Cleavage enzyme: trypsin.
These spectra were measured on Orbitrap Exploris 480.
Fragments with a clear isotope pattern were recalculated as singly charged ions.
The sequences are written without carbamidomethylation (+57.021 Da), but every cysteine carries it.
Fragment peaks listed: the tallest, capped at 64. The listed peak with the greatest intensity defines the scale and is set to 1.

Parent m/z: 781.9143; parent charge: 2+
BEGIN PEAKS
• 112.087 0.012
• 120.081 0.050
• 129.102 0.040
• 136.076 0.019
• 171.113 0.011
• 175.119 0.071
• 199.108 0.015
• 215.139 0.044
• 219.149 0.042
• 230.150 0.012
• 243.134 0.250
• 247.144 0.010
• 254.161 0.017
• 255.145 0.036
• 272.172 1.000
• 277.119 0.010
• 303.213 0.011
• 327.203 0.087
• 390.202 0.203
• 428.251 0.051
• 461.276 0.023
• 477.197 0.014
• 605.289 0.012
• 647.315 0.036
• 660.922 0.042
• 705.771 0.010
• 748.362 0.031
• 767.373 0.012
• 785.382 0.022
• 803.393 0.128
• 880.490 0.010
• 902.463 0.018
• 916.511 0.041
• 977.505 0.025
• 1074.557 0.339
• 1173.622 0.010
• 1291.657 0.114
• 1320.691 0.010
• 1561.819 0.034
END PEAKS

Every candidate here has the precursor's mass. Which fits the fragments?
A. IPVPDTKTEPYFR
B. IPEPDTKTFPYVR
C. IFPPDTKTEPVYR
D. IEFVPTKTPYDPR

Final answer: D, IEFVPTKTPYDPR. The b and y ion matches total 1 for A, 1 for B, 1 for C and 12 for D.

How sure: 99%
What each peak is: 272.17 (y2) | 1074.56 (y9) | 243.13 (b2) | 390.20 (b3) | 1291.66 (b11) | 327.20 (int. PTK) | 175.12 (y1) | 428.25 (int. PTKT) | 120.08 (imm F) | 215.14 (a2) | 219.15 (int. FV-CO) | 916.51 (b8) | 647.32 (y5) | 255.15 (y2-NH3) | 748.36 (y6) | 977.51 (y8) | 136.08 (imm Y) | 254.16 (y2-H2O) | 199.11 (int. PT) | 477.20 (int. TPYD) | 230.15 (int. TK) | 112.09 (imm R-NH3) | 171.11 (int. PT-CO) | 277.12 (int. EF) | 1173.62 (y10) | 1320.69 (y11) | 247.14 (int. FV)